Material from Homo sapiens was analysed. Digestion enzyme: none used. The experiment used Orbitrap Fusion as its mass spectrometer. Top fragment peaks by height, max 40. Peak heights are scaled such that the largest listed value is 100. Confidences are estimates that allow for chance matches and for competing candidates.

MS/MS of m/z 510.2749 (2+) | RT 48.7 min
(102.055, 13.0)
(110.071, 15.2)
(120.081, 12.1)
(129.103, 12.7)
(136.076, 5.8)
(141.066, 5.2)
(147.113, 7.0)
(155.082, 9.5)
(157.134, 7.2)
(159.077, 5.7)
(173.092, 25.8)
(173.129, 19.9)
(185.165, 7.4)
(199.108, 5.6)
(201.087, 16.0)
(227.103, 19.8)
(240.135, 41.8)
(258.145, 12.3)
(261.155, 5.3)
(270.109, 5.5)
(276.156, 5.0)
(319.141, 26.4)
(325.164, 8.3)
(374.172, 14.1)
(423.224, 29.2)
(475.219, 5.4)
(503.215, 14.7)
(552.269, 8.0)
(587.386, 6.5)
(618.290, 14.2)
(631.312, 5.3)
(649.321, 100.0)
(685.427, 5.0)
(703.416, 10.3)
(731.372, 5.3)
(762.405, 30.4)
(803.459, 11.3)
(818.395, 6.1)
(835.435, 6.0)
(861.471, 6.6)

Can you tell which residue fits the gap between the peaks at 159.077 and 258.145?
The residue matching the gap of 99.068 is valine (V), residue mass 99.068.

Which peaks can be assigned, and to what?
102.055 immonium E | 120.081 immonium F | 129.103 y(1)-H2O+ | 141.066 b(2)-H2O+ | 147.113 y(1)+ | 159.077 b(2)+ | 199.108 internal PE-CO | 227.103 internal PE | 240.135 b(3)-H2O+ | 258.145 b(3)+ | 276.156 y(2)+ | 325.164 y(5)++ | 374.172 internal PEF | 423.224 y(3)+ | 503.215 internal PEFE | 552.269 y(4)+ | 631.312 y(5)-H2O+ | 649.321 y(5)+ | 762.405 y(6)+ | 861.471 y(7)+

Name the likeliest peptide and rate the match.
  GTVLPEFEK (very strong)

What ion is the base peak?
m/z 649.321 is labelled y(5)+, which refers to the last 5 residues (PEFEK), charge 1+.